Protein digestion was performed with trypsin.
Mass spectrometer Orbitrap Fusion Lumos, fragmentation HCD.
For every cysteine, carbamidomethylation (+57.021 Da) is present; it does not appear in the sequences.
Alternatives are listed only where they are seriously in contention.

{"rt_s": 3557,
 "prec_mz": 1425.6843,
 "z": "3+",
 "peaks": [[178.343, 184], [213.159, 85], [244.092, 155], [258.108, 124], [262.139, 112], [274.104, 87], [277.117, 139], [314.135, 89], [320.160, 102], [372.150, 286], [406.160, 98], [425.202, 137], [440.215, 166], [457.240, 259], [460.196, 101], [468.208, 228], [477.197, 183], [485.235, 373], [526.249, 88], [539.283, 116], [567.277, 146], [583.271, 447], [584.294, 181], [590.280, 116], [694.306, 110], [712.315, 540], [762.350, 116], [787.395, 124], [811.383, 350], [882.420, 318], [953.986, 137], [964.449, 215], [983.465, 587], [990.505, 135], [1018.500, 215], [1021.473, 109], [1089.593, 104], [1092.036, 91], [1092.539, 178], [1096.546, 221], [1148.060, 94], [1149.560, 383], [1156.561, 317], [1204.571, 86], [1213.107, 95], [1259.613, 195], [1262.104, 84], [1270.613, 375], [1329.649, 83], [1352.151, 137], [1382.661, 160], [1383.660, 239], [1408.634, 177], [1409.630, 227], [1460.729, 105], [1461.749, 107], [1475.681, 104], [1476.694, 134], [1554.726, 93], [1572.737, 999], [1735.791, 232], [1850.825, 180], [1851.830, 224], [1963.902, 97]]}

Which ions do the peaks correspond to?
- 262.139: y2 +DK
- 425.202: y3 +Y
- 526.249: y4 +T
- 583.271: y5 +G
- 712.315: y6 +E
- 811.383: y7 +V
- 882.420: y8 +A
- 983.465: y9 +T
- 1096.546: y10 +I
- 1259.613: y11 +Y
- 1475.681: y13 +SE
- 1572.737: y14 +P
- 1735.791: y15 +Y
- 1850.825: y16 +D
- 1963.902: y17 +I
- 258.108: b3 +GAE
- 372.150: b4 +N
- 485.235: b5 +I
- 584.294: b6 +V
- 964.449: b10
- 1021.473: b11 +G
- 1149.560: b12 +K
- 1460.729: b15 +PTL
- 953.986: b19^2
- 1018.500: b20^2 +E
- 1092.036: b21^2 +F
- 1156.561: b22^2 +E
- 1213.107: b23^2 +I
- 1270.613: b24^2 +D
- 1352.151: b25^2 +Y
- 694.306: y6-18
- 1554.726: y14-18
- 468.208: b5-17
- 567.277: b6-17
- 1329.649: b14-18
- 1148.060: b22-17^2
- 1204.571: b23-17^2
- 1262.104: b24-17^2
- 457.240: a5
- 213.159: IV internal
- 244.092: EN internal
- 277.117: FE internal
- 314.135: PSE internal
- 406.160: FEE internal
- 477.197: YPSE internal
- 590.280: PSEYI internal
- 1092.539: b21^2 isotope
- 1476.694: y13 isotope
- 1851.830: y16 isotope

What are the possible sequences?
GAENIVGGEHGKPTLLGFEEFEIDYPSEYITAVEGTYDK
Conf.: 0.99
Runners-up: none found

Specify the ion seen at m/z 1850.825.
Identity of m/z 1850.825: y16 - the last 16 residues (DYPSEYITAVEGTYDK), charge 1+.